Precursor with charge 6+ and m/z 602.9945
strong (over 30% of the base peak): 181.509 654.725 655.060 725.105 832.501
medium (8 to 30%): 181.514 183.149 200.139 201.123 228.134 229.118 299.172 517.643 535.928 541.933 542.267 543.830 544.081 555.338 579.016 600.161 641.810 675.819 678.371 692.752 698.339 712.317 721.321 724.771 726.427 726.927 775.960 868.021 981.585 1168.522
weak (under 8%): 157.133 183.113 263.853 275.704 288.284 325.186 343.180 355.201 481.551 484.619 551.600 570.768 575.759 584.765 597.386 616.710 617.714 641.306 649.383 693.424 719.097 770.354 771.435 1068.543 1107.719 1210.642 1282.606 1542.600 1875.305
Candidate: LDSTDGNAGHSLLC(+57.02)PINLAIVSGDKSRLAHLVLR
Reliability: good, 90%
Precursor error: +0.8 ppm; Share of listed intensity explained: 63%; Cleavages seen: 10 of 33; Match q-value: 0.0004; Observed mass: 3611.923 Da; Residues the ladder does not order: L1-D2, S3-L12, P15-I16, S22-R34
Annotation: 655.060 y18+++ isotope, 654.725 y18+++, 725.105 y20+++ isotope, 832.501 y15++, 868.021 y16++, 775.960 y14++, 579.016 y16+++, 721.321 b14++, 724.771 y20+++, 726.927 y13++ isotope, 726.427 y13++, 555.338 y15+++, 228.134 internal-IN, 517.643 y14+++, 229.118 b2, 200.139 internal-IN-CO, 712.317 b14-H2O++, 299.172 internal-NLA, 981.585 y18++, 600.161 prec-NH3^6, 201.123 a2, 1168.522 b12, 484.619 y13+++, 575.759 b12-H2O++, 584.765 b12++, 641.306 b13++, 616.710 y17+++, 325.186 internal-PIN

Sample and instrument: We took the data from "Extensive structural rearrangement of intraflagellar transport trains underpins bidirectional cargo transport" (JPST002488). Organism of origin: Chlamydomonas reinhardtii. Sample conditions: strain: CC-4422 (dhc1b-3, mt+); genotype: dhc1b-3 temperature-sensitive dynein-2 heavy chain mutant; material: cilia; treatment: 34 °C for 10 hours, in situ DSSO cross-linking; medium: Tris-acetate-phosphate (TAP); extract: DSSO cross-linked peptides, size exclusion chromatography fraction; fraction: SEC A4. Proteolytic enzyme: trypsin. Instrument of acquisition: Orbitrap Eclipse.